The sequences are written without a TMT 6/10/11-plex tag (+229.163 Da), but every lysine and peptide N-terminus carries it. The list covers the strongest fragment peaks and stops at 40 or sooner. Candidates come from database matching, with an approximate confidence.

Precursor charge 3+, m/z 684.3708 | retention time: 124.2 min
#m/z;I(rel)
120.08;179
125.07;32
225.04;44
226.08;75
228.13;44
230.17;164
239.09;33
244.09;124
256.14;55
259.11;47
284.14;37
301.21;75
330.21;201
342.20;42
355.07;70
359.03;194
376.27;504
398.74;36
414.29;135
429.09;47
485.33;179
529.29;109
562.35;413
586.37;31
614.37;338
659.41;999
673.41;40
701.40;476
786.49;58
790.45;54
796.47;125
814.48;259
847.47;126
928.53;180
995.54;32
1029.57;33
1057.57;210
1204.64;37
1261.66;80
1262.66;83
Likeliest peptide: ALAESLNEFGMPWK
Match probability: 99%
Chemical formula: C89[13C]8H149N19[15N]2O25S; Theoretical neutral mass: 2050.0963 Da; Cleavages seen: 13 of 13; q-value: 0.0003; Observed mass: 2050.091 Da; Order not fixed by the main ion series: none
Annotation: 659.41 -> y3; 376.27 -> y1; 701.40 -> b5; 562.35 -> y2; 614.37 -> b4; 814.48 -> b6; 1057.57 -> b8; 330.21 -> y3(2+); 928.53 -> b7; 485.33 -> b3; 120.08 -> immonium F; 230.17 -> intact tag; 414.29 -> b2; 847.47 -> y5; 796.47 -> b6-18; 244.09 -> internal NE; 1262.66 -> b10 M+1; 1261.66 -> b10; 301.21 -> b1; 226.08 -> internal NE-18; 786.49 -> a6; 256.14 -> internal PW-28; 790.45 -> y4; 228.13 -> internal LN; 673.41 -> a5; 1204.64 -> b9; 284.14 -> internal PW; 1029.57 -> a8; 586.37 -> a4

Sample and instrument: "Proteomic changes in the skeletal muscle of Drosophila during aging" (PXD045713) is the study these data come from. The sample comes from Drosophila melanogaster. Digestion: trypsin. Acquired on Orbitrap Fusion with HCD.